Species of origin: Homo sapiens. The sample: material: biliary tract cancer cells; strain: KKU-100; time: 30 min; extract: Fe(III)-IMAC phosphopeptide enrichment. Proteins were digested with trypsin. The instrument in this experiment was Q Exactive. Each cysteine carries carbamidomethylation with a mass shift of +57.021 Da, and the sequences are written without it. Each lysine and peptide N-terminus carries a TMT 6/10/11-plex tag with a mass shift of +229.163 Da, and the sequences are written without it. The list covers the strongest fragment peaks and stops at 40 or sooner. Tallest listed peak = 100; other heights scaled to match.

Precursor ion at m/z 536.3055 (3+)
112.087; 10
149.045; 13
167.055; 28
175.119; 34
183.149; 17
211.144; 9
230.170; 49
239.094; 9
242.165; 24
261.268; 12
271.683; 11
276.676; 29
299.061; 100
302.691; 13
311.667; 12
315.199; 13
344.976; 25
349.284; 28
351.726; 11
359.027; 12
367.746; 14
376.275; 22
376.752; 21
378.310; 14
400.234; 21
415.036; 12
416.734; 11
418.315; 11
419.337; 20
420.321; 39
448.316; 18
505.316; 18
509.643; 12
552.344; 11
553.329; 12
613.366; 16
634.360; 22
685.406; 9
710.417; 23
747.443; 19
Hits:
1) PRS[+79.9663]PILEEK (almost certain)
Elemental formula: C63[13C]8H122N15[15N]2O22P | Theoretical neutral mass: 1605.8897 Da | Precursor mass error: +3.1 ppm | Intensity explained: 25% | Organism: Homo sapiens | Residues whose order the peaks leave open: P1-R2, S3-I5
Fragment matches:
mz,ion
376.275,y1 +K
505.316,y2 +E
634.360,y3 +E
747.443,y4 +L
242.165,b2^2 +PR
552.344,b3-98
276.676,b3-98^2
112.087,immonium R-17
230.170,cleaved tag